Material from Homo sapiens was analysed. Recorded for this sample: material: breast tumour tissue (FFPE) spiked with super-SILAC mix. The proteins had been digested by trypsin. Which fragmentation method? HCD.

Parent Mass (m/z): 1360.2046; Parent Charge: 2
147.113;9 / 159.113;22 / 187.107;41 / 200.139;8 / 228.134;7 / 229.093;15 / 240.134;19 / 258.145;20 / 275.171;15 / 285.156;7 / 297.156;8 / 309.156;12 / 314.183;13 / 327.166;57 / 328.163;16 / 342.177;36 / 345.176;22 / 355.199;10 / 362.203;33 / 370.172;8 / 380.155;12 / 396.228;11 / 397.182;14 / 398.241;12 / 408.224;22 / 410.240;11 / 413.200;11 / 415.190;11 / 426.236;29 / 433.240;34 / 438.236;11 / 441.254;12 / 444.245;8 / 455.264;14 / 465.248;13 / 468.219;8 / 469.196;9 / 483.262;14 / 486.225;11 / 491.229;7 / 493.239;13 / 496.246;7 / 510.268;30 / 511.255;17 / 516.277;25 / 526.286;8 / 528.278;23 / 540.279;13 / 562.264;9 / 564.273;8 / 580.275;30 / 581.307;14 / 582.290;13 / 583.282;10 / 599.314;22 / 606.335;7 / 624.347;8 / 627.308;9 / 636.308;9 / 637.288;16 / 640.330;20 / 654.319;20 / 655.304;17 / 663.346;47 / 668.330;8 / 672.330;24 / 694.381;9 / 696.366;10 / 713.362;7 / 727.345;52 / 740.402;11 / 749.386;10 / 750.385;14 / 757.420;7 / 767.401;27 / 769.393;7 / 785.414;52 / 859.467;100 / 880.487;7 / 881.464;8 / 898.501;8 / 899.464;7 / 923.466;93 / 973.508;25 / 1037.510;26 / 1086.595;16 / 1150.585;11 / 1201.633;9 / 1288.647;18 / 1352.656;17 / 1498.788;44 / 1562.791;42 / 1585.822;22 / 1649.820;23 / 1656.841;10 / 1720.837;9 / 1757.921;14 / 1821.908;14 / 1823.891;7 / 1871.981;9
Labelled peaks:
147.113 y(1)
159.113 a(2)
187.107 b(2)
200.139 y(2)-H2O
228.134 internal NI
229.093 internal GGN
240.134 b(3)-H2O
258.145 b(3)
275.171 y(3)
285.156 internal GNI
327.166 b(4)-H2O
328.163 internal VGGN
342.177 internal GGNI
345.176 b(4)
362.203 y(4)
398.241 internal GNII
413.200 internal PISD
426.236 b(5)-H2O
433.240 y(5)
444.245 b(5)
491.229 internal PVFM(+15.99)
516.277 y(6)-CH4SO
526.286 internal PISDL
540.279 b(7)-H2O
562.264 y(6)-H2O
580.275 y(6)
640.330 internal PISDLN
654.319 b(8)-H2O
655.304 b(8)-NH3
663.346 y(7)-CH4SO
672.330 b(8)
727.345 y(7)
757.420 a(9)
767.401 b(9)-H2O
785.414 b(9)
859.467 y(9)-CH4SO
880.487 b(10)-H2O
881.464 b(10)-NH3
898.501 b(10)
923.466 y(9)
973.508 y(10)-CH4SO
1037.510 y(10)
1086.595 y(11)-CH4SO
1150.585 y(11)
1288.647 y(13)-CH4SO
1352.656 y(13)
1498.788 y(15)-CH4SO
1562.791 y(15)
1585.822 y(16)-CH4SO
1649.820 y(16)
1821.908 y(18)
Interpretation: SVASVGGNIITASPISDLNPVFM(+15.99)ASGAK, 0.99
PTMs: oxidation on M23; Chemical formula: C118H195N31O40S; Theoretical neutral mass: 2718.3898 Da; Precursor mass error: +1.8 ppm; Matched intensity: 69%; Protein match: Xanthine dehydrogenase/oxidase (XDH, P47989); Position in protein: 344-371; Species: Homo sapiens; Measured neutral mass: 2718.395 Da; Stretches of unproven order: S1-V2, G6-N8, T11-A12, P14-I15, S16-D17, P20-V21, G26-A27